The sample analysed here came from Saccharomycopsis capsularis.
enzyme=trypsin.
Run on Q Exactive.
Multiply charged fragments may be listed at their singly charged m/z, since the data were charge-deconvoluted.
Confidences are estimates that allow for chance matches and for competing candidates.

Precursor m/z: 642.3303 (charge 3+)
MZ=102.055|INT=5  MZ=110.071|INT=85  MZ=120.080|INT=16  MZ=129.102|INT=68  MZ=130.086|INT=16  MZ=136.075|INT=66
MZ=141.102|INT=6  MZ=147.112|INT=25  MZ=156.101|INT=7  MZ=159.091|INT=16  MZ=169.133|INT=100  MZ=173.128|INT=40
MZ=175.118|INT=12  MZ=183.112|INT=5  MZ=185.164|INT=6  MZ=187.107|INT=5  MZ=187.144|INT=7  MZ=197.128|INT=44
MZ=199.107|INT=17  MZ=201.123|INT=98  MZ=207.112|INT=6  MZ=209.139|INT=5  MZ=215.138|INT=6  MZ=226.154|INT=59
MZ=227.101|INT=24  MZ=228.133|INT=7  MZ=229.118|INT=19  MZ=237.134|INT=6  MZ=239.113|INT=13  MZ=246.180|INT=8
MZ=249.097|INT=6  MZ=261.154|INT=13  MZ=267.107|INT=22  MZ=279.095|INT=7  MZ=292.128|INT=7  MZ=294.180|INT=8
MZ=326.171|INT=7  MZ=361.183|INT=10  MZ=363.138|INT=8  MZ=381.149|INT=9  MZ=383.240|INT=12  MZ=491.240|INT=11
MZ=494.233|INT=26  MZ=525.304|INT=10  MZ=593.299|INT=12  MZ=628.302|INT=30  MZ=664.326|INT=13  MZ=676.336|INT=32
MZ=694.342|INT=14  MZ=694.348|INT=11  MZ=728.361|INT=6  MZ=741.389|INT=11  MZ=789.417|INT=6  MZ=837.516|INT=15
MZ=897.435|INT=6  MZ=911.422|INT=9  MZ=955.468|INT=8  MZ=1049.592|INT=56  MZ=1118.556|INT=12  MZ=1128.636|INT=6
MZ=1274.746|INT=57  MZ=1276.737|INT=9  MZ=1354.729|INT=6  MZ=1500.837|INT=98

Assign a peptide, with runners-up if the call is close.
HENIVTLYDVIHTENK, probability 0.99

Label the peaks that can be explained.
147.112 [y1] | 261.154 [y2] | 491.240 [y4] | 628.302 [y5] | 741.389 [y6] | 955.468 [y8] | 267.107 [b2] | 381.149 [b3] | 494.233 [b4] | 593.299 [b5] | 694.348 [b6] | 129.102 [y1-H2O] | 130.086 [y1-NH3] | 249.097 [b2-H2O] | 363.138 [b3-H2O] | 676.336 [b6-H2O] | 789.417 [b7-H2O] | 239.113 [a2] | 102.055 [imm E] | 110.071 [imm H] | 136.075 [imm Y]

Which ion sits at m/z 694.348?
The signal at m/z 694.348 is annotated b6: the first 6 residues (HENIVT), charge 1+.

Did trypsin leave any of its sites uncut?
No, none.